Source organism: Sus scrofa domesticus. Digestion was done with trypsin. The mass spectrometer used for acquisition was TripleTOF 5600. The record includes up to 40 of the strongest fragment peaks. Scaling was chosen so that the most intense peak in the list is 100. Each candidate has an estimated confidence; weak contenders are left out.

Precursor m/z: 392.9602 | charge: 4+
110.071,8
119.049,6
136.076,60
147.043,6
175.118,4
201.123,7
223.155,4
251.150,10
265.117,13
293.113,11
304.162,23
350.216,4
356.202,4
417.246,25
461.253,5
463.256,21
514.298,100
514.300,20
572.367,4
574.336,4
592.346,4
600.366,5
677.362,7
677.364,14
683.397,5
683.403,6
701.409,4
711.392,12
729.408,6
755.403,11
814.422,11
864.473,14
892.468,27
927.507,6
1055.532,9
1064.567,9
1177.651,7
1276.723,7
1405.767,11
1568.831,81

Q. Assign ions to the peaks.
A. imm H 110.071, imm Y 136.076, y1 175.118, int. LH-CO 223.155, int. LH 251.150, a2 265.117, b2 293.113, y2 304.162, int. VLH 350.216, y3 417.246, y4 514.298, y5 677.362, b6 755.403, y6 814.422, a7 864.473, b7 892.468, y7 927.507, b8 1055.532, y8 1064.567, y9 1177.651, y10 1276.723, y11 1405.767, p 1568.831

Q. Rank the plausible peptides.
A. YEVLHLHYPIER
Probability correct: 99%

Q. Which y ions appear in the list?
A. y1, y2, y3, y4, y5, y6, y7, y8, y9, y10 and y11.

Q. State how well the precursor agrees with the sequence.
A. -1.9 ppm, based on a calculated m/z of 392.9610.